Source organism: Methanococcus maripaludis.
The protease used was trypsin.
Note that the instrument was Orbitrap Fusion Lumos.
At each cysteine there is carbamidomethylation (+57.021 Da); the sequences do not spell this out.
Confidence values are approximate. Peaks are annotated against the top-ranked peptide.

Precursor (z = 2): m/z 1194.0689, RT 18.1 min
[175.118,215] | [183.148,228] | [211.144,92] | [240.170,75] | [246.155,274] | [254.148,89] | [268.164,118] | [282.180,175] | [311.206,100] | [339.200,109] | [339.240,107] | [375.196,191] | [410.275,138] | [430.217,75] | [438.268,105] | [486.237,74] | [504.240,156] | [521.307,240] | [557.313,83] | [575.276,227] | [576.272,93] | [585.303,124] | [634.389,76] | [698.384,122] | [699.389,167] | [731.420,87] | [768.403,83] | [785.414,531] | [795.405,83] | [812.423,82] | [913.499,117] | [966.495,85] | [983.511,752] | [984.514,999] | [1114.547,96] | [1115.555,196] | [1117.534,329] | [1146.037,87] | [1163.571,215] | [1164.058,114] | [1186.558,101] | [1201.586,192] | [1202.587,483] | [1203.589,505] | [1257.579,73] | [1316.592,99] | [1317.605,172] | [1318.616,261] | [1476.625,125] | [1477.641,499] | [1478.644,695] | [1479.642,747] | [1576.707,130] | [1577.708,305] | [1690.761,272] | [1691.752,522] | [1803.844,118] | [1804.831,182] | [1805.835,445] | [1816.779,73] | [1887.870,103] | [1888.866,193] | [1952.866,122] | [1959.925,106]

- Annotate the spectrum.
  {"y1": 175.12, "y2": 246.16, "b3": 254.15, "int. GPL": 268.16, "int. PLA": 282.18, "int. GPLA": 339.20, "y3": 375.20, "a5": 410.28, "b5": 438.27, "y4": 504.24, "b6-CH4SO": 521.31, "y5": 575.28, "b6": 585.30, "b7-CH4SO": 634.39, "b7": 698.38, "y7": 785.41, "b8-NH3": 795.41, "b8": 812.42, "y9-NH3": 966.50, "y9": 983.51, "y10": 1114.55, "b11": 1186.56, "y11": 1201.59, "y12": 1316.59, "y13": 1476.63}

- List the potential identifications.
  VGPLAM[Oxidation]LNVCDSMPTPLAEEAR (prob. 0.99)

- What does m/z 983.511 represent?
  Peak at m/z 983.511, assigned y9: the last 9 residues (PTPLAEEAR), charge 1+.

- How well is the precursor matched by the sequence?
  Theory gives m/z 1194.0738; the error is then -4.1 ppm.

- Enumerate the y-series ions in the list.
  y1, y2, y3, y4, y5, y7, y9, y10, y11, y12 and y13.